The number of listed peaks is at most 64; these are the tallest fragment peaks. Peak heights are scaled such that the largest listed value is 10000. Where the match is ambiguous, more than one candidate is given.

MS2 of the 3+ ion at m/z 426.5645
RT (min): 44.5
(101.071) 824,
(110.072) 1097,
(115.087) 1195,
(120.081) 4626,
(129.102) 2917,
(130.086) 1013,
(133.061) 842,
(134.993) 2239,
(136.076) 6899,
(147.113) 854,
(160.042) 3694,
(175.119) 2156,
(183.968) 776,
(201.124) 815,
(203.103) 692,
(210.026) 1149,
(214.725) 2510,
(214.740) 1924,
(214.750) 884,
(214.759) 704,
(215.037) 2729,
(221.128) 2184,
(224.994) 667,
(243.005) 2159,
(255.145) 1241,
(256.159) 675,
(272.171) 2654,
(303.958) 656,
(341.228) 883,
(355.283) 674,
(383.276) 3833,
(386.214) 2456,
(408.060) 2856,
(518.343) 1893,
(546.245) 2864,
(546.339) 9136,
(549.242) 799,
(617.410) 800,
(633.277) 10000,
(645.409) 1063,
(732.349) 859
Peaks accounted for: 175.119 -> y(1), 272.171 -> y(2), 386.214 -> y(3), 546.245 -> y(4), 633.277 -> y(5), 732.349 -> y(6), 383.276 -> b(3), 546.339 -> b(4), 645.409 -> b(5), 255.145 -> y(2)-NH3, 355.283 -> a(3), 518.343 -> a(4), 617.410 -> a(5), 136.076 -> Imm-Y
Call: RLLYVSC[Carbamidomethyl]NPR
P(correct): 99%
Other candidates: none in contention
PTMs: carbamidomethylation on C7 | Intensity explained: 52% | From protein: tRNA (uracil-5-)-methyltransferase homolog A (Trmt2a, Q8BNV1) | Precursor neutral mass: 1276.672 Da

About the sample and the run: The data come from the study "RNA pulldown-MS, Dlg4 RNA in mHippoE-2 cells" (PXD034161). Species: Mus musculus. Sample conditions: strain: mHippoE-2; material: hippocampal cell line lysate; extract: RNA pulldown, streptavidin-agarose, biotin elution. Digested with trypsin. MS instrument: Q Exactive HF.